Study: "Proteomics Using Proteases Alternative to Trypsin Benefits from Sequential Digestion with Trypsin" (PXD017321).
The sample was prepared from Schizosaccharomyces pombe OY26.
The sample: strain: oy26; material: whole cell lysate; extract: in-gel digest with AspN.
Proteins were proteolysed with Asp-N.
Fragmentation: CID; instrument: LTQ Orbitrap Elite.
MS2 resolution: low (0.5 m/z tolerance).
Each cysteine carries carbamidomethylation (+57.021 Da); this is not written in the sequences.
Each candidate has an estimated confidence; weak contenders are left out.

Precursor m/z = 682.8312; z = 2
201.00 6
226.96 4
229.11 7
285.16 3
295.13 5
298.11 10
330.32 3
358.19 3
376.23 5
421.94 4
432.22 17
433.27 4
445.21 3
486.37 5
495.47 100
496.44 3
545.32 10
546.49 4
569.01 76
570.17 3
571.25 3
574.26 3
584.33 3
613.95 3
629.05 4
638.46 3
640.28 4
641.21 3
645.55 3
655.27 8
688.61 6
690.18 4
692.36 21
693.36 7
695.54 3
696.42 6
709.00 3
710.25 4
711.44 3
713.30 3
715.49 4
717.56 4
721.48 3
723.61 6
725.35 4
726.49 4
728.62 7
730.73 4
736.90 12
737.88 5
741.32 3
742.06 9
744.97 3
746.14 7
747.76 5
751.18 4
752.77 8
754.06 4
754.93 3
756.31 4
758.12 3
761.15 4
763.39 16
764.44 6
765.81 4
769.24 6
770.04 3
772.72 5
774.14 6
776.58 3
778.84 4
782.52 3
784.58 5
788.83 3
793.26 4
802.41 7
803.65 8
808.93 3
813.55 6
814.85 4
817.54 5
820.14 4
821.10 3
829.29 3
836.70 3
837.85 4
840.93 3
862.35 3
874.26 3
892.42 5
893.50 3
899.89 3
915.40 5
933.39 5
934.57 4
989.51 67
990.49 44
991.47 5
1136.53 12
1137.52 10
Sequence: EVFPEAFIHFE
Match probability: 0.99
Molecular formula: C67H89N13O18; Mass error: +2.2 ppm; Share of listed intensity explained: 57%; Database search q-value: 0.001; From protein: NAD-dependent malic enzyme (mae2, P40375); Location: 238-248; Observed mass: 1363.648 Da; Cleavage: one end was not made by the enzyme; Stretches of unproven order: E1-V2, F10-E11
Fragment matches: 295.13 -> y2; 432.22 -> y3; 545.32 -> y4; 692.36 -> y5; 763.39 -> y6; 892.42 -> y7; 989.51 -> y8; 495.47 -> y8++; 1136.53 -> y9; 569.01 -> y9++; 229.11 -> b2; 376.23 -> b3; 933.39 -> b8; 358.19 -> b3-H2O; 584.33 -> b5-H2O; 802.41 -> b7-H2O; 445.21 -> a4; 433.27 -> y3 isotope; 546.49 -> y4 isotope; 693.36 -> y5 isotope; 764.44 -> y6 isotope; 893.50 -> y7 isotope; 990.49 -> y8 isotope; 1137.52 -> y9 isotope